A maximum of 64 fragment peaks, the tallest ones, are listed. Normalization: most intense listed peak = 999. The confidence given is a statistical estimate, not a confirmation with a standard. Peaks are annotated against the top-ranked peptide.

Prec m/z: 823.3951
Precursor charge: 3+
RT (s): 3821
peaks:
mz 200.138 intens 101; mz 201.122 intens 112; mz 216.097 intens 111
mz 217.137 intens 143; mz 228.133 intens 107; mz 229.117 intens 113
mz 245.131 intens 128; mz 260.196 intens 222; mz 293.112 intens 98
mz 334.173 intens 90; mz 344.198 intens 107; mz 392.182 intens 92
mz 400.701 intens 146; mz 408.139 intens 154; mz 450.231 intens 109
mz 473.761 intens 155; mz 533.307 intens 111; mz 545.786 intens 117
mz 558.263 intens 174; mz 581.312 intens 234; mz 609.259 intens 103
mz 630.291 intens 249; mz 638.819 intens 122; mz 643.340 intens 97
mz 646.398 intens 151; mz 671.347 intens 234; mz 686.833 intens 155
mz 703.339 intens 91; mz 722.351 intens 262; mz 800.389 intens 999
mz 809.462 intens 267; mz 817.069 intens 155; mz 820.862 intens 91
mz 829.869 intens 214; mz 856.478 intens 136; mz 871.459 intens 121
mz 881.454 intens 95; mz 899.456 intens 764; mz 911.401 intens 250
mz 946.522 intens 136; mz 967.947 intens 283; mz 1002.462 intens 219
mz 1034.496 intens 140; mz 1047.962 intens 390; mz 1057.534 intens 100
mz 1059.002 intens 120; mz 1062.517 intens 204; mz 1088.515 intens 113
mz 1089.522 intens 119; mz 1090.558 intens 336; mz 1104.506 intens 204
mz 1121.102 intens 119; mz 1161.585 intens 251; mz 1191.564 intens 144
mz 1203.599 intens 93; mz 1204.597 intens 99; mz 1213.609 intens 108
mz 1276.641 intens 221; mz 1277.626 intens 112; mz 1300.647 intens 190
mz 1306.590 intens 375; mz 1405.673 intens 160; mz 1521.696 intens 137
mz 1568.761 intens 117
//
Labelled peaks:
- 800.389: b7
- 899.456: b8
- 1047.962: b18++
- 1306.590: b11
- 1090.558: y9
- 967.947: b17++
- 809.462: y6
- 911.401: b16++
- 671.347: b6
- 581.312: y10++
- 260.196: y2
- 1276.641: y11
- 829.869: b15++
- 1104.506: b19++
- 1062.517: b9
- 558.263: b5
- 1405.673: y12
- 817.069: p-H2O+++
- 473.761: y7++
- 408.139: YED internal
- 646.398: y5
- 400.701: b7++
- 1191.564: b10
- 1521.696: b14
- 946.522: y7
- 638.819: y11++
- 871.459: a8
- 545.786: y9++
- 1568.761: y13
- 229.117: EV internal
- 201.122: SI internal
- 216.097: AGS internal
- 533.307: y4
- 450.231: b8++
- 293.112: YE internal
- 881.454: b8-H2O
- 392.182: b7-NH3++
- 703.339: y12++
- 820.862: b15-H2O++
Suggested sequence: RQEGSIEVYEDAGSHYLC[+57.0215]LLK at M+1
Match probability: 0.90
Monoisotopic mass: 2466.1849 Da | Bonds covered: 14 of 20 | Taxon: Homo sapiens | Neutral mass: 2467.163 Da (M+1 peak) | Stretches of unproven order: R1-S5, G13-S14, L20-K21

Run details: The sample originates from Homo sapiens. The protease here was trypsin. Which fragmentation method? HCD.